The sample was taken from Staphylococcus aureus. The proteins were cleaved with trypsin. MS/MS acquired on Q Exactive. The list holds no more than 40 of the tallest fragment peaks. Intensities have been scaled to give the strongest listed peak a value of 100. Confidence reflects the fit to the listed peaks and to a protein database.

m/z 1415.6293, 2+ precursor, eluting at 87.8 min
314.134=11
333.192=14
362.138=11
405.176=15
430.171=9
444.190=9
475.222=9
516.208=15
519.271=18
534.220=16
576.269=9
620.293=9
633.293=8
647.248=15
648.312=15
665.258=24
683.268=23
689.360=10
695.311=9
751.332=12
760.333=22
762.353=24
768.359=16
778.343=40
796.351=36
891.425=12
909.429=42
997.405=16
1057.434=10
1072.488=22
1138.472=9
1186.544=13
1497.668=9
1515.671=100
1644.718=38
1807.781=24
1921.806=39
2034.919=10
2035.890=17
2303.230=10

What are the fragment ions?
EPS internal (314.134), y(2) (333.192), TEM internal (362.138), b(4)-H2O (405.176), NEW internal (430.171), PSMQ internal (444.190), TEML internal (475.222), y(3) (519.271), b(5)-H2O (534.220), y(4) (648.312), b(6)-H2O (665.258), b(6) (683.268), y(5) (762.353), a(7) (768.359), b(7)-H2O (778.343), b(7) (796.351), b(8)-H2O (891.425), b(8) (909.429), y(7) (1072.488), b(10) (1186.544), y(11)-H2O (1497.668), y(11) (1515.671), y(12) (1644.718), y(13) (1807.781), b(16) (1921.806), y(15) (2034.919)

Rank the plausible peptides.
1. GYTTEMLINYEPSMQYFNEWWK: 0.99

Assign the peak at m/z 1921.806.
The m/z 1921.806 peak is b(16), meaning the first 16 residues (GYTTEMLINYEPSMQY), charge 1+.